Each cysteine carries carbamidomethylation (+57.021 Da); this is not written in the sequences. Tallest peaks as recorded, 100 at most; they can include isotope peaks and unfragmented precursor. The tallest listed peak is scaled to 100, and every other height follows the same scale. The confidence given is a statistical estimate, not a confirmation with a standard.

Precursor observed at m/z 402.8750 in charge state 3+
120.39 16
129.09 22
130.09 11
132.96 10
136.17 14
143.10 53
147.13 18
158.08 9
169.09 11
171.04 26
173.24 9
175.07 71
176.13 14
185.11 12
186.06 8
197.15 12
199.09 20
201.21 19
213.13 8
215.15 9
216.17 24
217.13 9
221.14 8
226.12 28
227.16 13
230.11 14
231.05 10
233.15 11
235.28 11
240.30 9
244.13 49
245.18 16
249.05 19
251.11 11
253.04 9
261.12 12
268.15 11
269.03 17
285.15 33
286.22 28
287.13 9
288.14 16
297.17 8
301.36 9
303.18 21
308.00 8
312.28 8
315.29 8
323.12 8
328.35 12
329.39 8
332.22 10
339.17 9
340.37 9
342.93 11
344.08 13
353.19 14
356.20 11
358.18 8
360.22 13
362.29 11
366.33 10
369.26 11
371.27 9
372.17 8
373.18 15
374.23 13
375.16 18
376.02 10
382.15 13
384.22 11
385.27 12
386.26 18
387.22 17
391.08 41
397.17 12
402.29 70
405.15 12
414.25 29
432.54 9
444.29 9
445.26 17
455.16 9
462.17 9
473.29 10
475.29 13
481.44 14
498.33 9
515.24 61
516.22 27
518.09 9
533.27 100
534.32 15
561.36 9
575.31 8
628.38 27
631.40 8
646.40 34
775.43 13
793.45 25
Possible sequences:
1. AVNEFLETQR: high
Mods: none
Error: -0.7 ppm
Intensity explained: 29%
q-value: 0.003
What each peak is:
| m/z | ion |
|---|---|
| 143.10 | a2 |
| 171.04 | b2 |
| 175.07 | y1 |
| 268.15 | b3-NH3 |
| 285.15 | b3 |
| 303.18 | y2 |
| 414.25 | b4 |
| 515.24 | y4-H2O |
| 533.27 | y4 |
| 534.32 | y4 M+1 |
| 561.36 | b5 |
| 646.40 | y5 |
| 793.45 | y6 |

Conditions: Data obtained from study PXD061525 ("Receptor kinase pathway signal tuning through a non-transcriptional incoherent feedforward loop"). Sample origin: Arabidopsis thaliana. Experimental condition: treatment: CLE45 peptide; material: roots; dose: 20 nM; time: 3 h treatment; extract: anti-GFP immunoprecipitate, gel lane 15-250 kDa. The digesting enzyme was trypsin. The mass spectrometer used for acquisition was Orbitrap Fusion. Expect fragment mass errors of up to 0.5 m/z.